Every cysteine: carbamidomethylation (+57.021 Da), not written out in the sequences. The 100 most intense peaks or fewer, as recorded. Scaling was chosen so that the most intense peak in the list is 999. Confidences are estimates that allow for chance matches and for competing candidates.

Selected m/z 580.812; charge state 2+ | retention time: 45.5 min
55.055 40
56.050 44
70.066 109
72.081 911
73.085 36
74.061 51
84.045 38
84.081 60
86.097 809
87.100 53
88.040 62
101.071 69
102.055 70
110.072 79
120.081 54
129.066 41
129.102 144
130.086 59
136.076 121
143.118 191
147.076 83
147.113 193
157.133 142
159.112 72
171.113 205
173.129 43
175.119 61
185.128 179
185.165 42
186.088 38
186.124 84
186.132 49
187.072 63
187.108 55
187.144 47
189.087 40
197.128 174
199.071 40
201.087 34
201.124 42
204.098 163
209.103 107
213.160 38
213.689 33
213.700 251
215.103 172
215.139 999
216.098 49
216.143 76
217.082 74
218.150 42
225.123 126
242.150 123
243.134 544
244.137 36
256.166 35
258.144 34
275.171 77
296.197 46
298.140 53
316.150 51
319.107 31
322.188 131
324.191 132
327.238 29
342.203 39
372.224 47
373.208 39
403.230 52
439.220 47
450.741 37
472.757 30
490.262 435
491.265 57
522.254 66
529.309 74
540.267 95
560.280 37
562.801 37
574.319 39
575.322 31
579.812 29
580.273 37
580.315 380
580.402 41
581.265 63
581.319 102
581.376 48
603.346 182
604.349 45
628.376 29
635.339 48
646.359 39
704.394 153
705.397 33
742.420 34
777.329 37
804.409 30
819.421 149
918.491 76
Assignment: EIVDTISQQK (0.99)
Theoretical neutral mass: 1159.6085 Da | Bonds covered: 8 of 9 | Species: Cryptococcus neoformans | Order taken from the database: E1-I2
Fragment ions:
72.081	immonium V
73.085	immonium V iso1
74.061	immonium T
84.045	immonium E-H2O
84.081	immonium K-NH3
86.097	immonium L/I
87.100	immonium L/I iso1
88.040	immonium D
101.071	immonium Q
102.055	a1
129.102	y1-H2O
130.086	y1-NH3
147.113	y1
173.129	internal IS-CO
185.165	internal IV-CO
187.108	internal VD-CO
189.087	internal DT-CO
199.071	internal DT-H2O
201.124	internal IS
213.160	internal IV
215.103	internal VD
215.139	a2
216.098	internal SQ
216.143	a2 iso1
217.082	internal DT
225.123	b2-H2O
243.134	b2
244.137	b2 iso1
258.144	y2-NH3
275.171	y2
298.140	internal VDT-H2O
316.150	internal VDT
324.191	b3-H2O
342.203	b3
403.230	y3
439.220	b4-H2O
450.741	y8-H2O^2+
490.262	y4
491.265	y4 iso1
540.267	b5-H2O
603.346	y5
604.349	y5 iso1
704.394	y6
705.397	y6 iso1
819.421	y7
918.491	y8

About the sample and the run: The sample was sourced from Cryptococcus neoformans VNI. Protein cleavage by trypsin. Data were collected on Q Exactive HF.